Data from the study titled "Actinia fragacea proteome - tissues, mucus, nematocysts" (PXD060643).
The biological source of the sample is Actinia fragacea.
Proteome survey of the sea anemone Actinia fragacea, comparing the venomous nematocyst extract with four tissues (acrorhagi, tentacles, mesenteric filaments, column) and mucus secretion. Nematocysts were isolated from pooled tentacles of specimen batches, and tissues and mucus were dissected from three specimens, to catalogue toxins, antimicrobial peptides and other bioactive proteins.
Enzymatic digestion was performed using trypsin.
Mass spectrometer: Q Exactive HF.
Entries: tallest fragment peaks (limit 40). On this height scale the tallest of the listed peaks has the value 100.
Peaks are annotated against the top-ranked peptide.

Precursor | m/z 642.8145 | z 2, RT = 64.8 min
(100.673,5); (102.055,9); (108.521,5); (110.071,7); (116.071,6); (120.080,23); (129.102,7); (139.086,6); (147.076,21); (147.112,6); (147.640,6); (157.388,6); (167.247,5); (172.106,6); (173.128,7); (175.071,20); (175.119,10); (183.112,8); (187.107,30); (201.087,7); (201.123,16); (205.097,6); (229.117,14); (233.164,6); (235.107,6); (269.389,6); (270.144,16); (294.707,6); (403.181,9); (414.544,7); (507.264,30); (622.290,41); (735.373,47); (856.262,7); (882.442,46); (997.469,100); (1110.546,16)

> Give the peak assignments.
175.12  y1
507.26  y4
622.29  y5
735.37  y6
882.44  y7
997.47  y8
1110.55  y9
175.07  b2
403.18  b4
270.14  b3-H2O
147.08  a2
173.13  int. SI-CO
183.11  int. SI-H2O
201.12  int. SI
229.12  int. ID
120.08  imm F

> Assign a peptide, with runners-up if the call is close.
SSIDFLDNAFR, 99%

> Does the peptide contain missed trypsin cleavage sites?
It has none.

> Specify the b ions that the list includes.
b2 and b4.